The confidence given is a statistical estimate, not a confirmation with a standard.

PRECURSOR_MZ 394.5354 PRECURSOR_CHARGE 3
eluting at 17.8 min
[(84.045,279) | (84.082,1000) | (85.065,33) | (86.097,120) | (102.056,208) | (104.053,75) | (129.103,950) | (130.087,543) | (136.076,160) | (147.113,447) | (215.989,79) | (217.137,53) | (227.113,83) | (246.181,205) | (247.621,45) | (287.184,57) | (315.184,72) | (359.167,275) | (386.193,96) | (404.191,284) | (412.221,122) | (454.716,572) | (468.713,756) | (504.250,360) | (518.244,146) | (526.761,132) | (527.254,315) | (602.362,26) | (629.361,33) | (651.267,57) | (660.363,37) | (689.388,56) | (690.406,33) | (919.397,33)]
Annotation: y1 +K = 147.113, y2 +V = 246.181, y5 +ERE = 660.363, y6²⁺ +Y = 412.221, b3 +SRD = 359.167, b5 +YE = 651.267, b6²⁺ +R = 404.191, b7²⁺ +E = 468.713, b8²⁺ +V = 518.244, y1-H2O = 129.103, y1-NH3 = 130.087, b2-NH3 = 227.113, b7-NH3 = 919.397, immonium E-H2O = 84.045, immonium K-NH3 = 84.082, immonium E = 102.056, immonium Y = 136.076
Rank 1: SRDYEREVK
Confidence in the match: almost certain, 99%
Modifications: none
Mass error: +0.6 ppm
Explained intensity: 72%

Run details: Sample from Mus musculus. Conditions of this sample: material: nuclear extract; extract: GFP-trap immunoprecipitate. The proteins had been digested by trypsin. Recorded with HCD fragmentation (instrument: Q Exactive HF-X).